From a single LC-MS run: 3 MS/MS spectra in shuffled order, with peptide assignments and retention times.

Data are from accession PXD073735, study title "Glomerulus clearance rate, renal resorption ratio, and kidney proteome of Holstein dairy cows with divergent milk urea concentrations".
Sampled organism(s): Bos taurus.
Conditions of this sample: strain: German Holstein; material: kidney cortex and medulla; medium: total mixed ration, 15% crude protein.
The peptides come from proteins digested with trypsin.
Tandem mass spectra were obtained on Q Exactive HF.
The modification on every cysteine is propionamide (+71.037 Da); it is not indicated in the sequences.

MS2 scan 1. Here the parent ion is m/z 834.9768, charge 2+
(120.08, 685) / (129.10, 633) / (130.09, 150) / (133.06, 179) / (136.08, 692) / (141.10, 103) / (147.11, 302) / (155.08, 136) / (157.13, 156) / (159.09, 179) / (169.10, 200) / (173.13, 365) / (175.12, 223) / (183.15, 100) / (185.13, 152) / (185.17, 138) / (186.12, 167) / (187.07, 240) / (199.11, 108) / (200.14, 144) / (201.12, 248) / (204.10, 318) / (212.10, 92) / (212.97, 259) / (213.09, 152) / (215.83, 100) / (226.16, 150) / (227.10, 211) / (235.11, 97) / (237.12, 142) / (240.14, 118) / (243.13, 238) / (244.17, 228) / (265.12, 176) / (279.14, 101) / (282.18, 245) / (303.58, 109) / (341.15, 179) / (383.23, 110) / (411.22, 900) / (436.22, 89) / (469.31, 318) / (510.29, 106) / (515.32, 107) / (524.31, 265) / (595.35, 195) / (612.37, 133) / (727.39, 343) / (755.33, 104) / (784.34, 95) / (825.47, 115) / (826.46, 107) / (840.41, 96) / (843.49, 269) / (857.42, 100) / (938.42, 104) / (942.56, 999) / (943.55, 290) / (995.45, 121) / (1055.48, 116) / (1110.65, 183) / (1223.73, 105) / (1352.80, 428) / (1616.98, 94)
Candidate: KISSVQSIVPALEIAN - very high
Annotation:
133.06,y1
187.07,y2-NH3
204.10,y2
282.18,PAL internal
411.22,PALE internal
515.32,b5
524.31,PALEI internal
612.37,b12^2+
727.39,y7
826.46,y8
843.49,b8
942.56,b9
1110.65,b11
1223.73,b12
Elution time: 65.9 minutes

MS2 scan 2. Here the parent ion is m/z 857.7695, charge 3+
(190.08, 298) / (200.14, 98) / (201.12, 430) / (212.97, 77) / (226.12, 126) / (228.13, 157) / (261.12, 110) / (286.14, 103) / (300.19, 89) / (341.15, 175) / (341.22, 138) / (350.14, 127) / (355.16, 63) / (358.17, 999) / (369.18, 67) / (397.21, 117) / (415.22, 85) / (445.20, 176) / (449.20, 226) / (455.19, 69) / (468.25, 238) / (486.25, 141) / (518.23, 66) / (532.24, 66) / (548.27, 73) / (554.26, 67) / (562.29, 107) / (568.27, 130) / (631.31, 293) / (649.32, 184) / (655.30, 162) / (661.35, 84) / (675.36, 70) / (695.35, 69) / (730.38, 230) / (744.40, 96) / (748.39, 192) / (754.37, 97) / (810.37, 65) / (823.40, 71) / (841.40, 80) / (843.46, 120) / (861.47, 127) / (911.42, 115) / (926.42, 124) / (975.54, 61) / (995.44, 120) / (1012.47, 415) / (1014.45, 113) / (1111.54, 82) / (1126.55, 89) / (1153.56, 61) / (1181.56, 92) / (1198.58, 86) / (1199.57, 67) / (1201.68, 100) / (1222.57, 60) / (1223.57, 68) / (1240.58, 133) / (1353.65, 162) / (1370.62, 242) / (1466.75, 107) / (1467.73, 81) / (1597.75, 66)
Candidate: SIVDAYVLLNLGDSVTTDHISPAGN - very high
Annotation:
190.08,y2
200.14,LN-CO internal
201.12,b2
226.12,PAG internal
228.13,LN internal
261.12,y3
286.14,VDA internal
300.19,b3
341.15,y4-NH3
341.22,LLN internal
350.14,DAY internal
358.17,y4
397.21,b4-H2O
415.22,b4
445.20,y5
449.20,VDAY internal
455.19,TTDH internal
468.25,b5-H2O
486.25,b5
631.31,b6-H2O
649.32,b6
695.35,y7
730.38,b7-H2O
748.39,b7
810.37,y8
843.46,b8-H2O
861.47,b8
911.42,y9
995.44,y10-NH3
1012.47,y10
1111.54,y11
1198.58,y12
1201.68,b11
1370.62,y14
1597.75,y16
Elution time: 82.1 minutes

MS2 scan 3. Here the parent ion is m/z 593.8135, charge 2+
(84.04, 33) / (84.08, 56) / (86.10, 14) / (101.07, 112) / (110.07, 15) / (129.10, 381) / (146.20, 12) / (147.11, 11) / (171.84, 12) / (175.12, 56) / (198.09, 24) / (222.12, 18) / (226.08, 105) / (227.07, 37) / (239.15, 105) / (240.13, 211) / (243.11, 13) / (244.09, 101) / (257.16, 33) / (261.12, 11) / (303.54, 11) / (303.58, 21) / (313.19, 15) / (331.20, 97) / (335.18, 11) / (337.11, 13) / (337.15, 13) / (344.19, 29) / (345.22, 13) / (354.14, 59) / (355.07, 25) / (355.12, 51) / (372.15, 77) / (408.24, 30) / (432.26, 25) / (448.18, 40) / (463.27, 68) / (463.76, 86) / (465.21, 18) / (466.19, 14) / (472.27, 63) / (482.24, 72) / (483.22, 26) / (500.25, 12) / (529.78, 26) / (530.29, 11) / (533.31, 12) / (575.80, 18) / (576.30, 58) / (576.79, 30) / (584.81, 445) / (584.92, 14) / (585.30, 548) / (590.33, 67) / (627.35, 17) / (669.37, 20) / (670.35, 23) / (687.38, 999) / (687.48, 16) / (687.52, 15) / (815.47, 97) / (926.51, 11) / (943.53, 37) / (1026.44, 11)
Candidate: QDQKPGTSGLR - very high
Annotation:
84.04,immonium Q-NH3
84.08,immonium K-NH3
86.10,immonium L/I
101.07,a1
175.12,y1
226.08,b2-H2O
227.07,b2-NH3
244.09,b2
257.16,QK internal
335.18,y7-H2O^2+
344.19,y7^2+
345.22,y3
354.14,b3-H2O
355.12,b3-NH3
372.15,b3
408.24,y8^2+
432.26,y4
463.27,y9-H2O^2+
463.76,y9-NH3^2+
472.27,y9^2+
482.24,b4-H2O
483.22,b4-NH3
500.25,b4
529.78,y10^2+
533.31,y5
584.81,prec-H2O^2+
585.30,prec-NH3^2+
590.33,y6
669.37,y7-H2O
670.35,y7-NH3
687.38,y7
815.47,y8
926.51,y9-NH3
943.53,y9
Elution time: 16.5 minutes